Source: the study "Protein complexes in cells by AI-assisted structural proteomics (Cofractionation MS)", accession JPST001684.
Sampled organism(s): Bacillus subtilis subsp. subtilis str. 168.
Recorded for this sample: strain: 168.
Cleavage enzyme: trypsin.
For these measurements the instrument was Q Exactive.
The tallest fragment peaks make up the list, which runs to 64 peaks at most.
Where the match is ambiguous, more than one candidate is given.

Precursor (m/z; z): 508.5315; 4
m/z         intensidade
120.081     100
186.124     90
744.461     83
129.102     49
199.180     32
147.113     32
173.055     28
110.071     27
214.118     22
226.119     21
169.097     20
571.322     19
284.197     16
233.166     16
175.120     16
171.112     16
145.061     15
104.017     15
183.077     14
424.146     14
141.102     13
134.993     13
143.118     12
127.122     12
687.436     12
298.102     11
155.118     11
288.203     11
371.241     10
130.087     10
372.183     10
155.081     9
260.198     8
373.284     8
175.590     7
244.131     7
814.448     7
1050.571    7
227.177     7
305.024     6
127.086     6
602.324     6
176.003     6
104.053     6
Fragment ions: 175.12 = y1, 371.24 = y3, 186.12 = y3^2+, 814.45 = y8, 602.32 = y11^2+, 227.18 = b2, 284.20 = b3, 199.18 = a2, 104.05 = Imm-M, 120.08 = Imm-F
Suggested sequence: LLGKGDMLFLENGSGKPVR 90%
Formula: C90H151N25O26S | Theoretical neutral mass: 2030.0983 Da | Precursor mass error: -0.7 ppm | Share of listed intensity explained: 34% | Bond coverage: 6 of 18 | Organism: Bacillus subtilis | Precursor neutral mass: 2030.097 Da | Order not shown by the fragments: K4-L8, F9-E11, N12-K16, P17-V18